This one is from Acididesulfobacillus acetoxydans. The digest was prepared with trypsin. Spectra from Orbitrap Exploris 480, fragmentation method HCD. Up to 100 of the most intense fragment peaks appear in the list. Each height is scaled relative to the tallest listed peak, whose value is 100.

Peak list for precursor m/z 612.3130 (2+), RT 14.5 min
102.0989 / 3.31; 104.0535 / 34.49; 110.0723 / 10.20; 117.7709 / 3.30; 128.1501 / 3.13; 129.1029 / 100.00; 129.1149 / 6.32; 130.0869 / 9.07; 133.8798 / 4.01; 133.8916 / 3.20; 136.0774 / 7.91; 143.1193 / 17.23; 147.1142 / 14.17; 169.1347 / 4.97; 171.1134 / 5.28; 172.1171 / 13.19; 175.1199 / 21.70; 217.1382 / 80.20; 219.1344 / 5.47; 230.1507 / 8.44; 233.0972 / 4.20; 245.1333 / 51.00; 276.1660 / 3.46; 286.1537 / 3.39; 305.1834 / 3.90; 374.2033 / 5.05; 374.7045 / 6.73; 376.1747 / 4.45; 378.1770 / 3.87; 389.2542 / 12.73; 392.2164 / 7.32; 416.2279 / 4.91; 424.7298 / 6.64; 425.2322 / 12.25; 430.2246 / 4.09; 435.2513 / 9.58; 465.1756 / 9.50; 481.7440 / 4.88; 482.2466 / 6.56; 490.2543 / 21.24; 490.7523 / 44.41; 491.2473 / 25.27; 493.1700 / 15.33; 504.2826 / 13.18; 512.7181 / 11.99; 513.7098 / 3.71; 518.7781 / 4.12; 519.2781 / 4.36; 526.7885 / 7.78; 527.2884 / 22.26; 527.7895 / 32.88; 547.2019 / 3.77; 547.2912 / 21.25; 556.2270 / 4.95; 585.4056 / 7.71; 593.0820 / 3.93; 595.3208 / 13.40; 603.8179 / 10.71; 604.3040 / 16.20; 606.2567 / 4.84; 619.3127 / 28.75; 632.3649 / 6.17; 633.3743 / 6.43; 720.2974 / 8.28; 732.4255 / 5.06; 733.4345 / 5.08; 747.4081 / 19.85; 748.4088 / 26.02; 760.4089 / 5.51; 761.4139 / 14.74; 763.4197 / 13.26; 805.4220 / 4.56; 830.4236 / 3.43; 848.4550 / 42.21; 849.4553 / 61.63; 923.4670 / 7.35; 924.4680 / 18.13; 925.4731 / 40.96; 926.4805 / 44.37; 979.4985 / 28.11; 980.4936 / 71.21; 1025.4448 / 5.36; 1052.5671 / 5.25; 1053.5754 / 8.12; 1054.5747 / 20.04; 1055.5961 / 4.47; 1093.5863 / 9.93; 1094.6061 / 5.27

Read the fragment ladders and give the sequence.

The 2+ precursor at m/z 612.3130 corresponds to a neutral mass of 1222.611 Da.

The y series is read from the C-terminus and starts from water plus a proton (19.018):
y1 175.1199: +156.1021 = R
y2 276.1660: +101.0461 = T
y3 389.2542: +113.0882 = L/I
y4 504.2826: +115.0284 = D
y5 619.3127: +115.0301 = D
y6 747.4081: +128.0954 = K
y7 848.4550: +101.0469 = T
y8 979.4985: +131.0435 = M
The whole peptide (MH+) lies 244.12 above the last y ion, matching a gap consistent with F + P, or L/I + M

In the b series, reading runs from the N-terminus and begins at a proton (1.007):
b2 245.1333: +244.1260 = a gap consistent with F + P, or L/I + M
b3 376.1747: +131.0414 = M

Partial sequence: [244.1260]MTKDDLTR. L is written for L/I.

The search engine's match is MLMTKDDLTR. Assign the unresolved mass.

ML accounts for the 244.1260 gap (calc. 244.125).
The peptide's calculated mass is 1222.605 Da.

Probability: 99%
Interpreted peaks:
217.1382 → a2
245.1333 → b2
848.4550 → y7
104.0535 → immonium M
619.3127 → y5
979.4985 → y8
175.1199 → y1
490.2543 → y8++
747.4081 → y6
504.2826 → y4
389.2542 → y3
424.7298 → y7++
129.1149 → immonium R
374.2033 → y6++
481.7440 → y8-NH3++
376.1747 → b3
276.1660 → y2